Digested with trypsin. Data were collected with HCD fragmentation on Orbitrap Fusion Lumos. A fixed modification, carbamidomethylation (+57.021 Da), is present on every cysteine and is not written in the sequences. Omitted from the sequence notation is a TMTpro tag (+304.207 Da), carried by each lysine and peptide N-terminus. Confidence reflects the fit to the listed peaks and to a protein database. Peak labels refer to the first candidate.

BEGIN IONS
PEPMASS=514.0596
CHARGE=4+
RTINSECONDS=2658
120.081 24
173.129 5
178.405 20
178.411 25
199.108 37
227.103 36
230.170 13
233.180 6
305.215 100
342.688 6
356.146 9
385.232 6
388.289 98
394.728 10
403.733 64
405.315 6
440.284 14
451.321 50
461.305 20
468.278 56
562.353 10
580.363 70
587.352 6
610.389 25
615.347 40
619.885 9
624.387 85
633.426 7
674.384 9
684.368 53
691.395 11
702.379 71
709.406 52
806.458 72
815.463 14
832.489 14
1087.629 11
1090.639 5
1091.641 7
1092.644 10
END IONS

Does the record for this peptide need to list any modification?
Modifications to report: none.

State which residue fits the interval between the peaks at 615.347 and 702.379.
Measured gap 87.032 versus residue mass 87.032: a match to serine (S).

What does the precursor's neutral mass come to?
The expression (m/z − 1.00728) × 4 evaluates to 2052.209 Da.

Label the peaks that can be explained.
451.321 [y(1)]; 580.363 [y(2)]; 709.406 [y(3)]; 806.458 [y(4)]; 403.733 [y(4) 2+]; 619.885 [y(5) 2+]; 468.278 [b(1)]; 615.347 [b(2)]; 702.379 [b(3)]; 815.463 [b(4)]; 624.387 [b(5) 2+]; 562.353 [y(2)-H2O]; 691.395 [y(3)-H2O]; 394.728 [y(4)-H2O 2+]; 684.368 [b(3)-H2O]; 440.284 [a(1)]; 587.352 [a(2)]; 674.384 [a(3)]; 199.108 [internal PE-CO]; 227.103 [internal PE]; 356.146 [internal PEE]; 633.426 [internal SLK]; 120.081 [imm F]; 305.215 [tag ion]

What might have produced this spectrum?
YFSLKPEEK
Est. probability: 99%
Alternatives: none in contention